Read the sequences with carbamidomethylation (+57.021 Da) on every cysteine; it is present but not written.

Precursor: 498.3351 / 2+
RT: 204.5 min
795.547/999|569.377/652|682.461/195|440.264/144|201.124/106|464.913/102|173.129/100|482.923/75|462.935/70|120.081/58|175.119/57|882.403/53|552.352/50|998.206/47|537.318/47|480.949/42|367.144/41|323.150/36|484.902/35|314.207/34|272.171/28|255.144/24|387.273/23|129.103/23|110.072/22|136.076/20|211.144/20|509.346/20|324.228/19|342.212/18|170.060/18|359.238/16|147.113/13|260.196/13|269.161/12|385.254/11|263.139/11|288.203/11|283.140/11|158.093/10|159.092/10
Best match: TVLLPLLAR
Certainty: 0.98
Calculated mass: 994.6539 Da
Mass error: +1.8 ppm
Explained intensity: 69%
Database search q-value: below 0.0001
Observed mass: 994.656 Da
Order not shown by the fragments: T1-V2, P5-L6, L7-A8
Annotation:
795.547	y7
569.377	y5
682.461	y6
201.124	b2
173.129	a2
175.119	y1
552.352	y5-NH3
314.207	b3
211.144	internal-LP
324.228	internal-LLP
342.212	y3-NH3
359.238	y3
158.093	y1-NH3

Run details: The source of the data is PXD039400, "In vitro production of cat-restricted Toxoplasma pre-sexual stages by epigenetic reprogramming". The study's record names Homo sapiens and Toxoplasma gondii RH. Conditions of this sample: strain: RH AP2XII-1 mAID / AP2XI-2 mAID; material: infected human foreskin fibroblast cells; genotype: AP2XII-1 and AP2XI-2 conditional double knockdown (auxin-inducible degron); treatment: indole-3-acetic acid (AP2 depletion); time: 48 h; medium: DMEM with 10% fetal bovine serum. Proteolytic enzyme: trypsin. Mass spectrometer used: Q Exactive HF.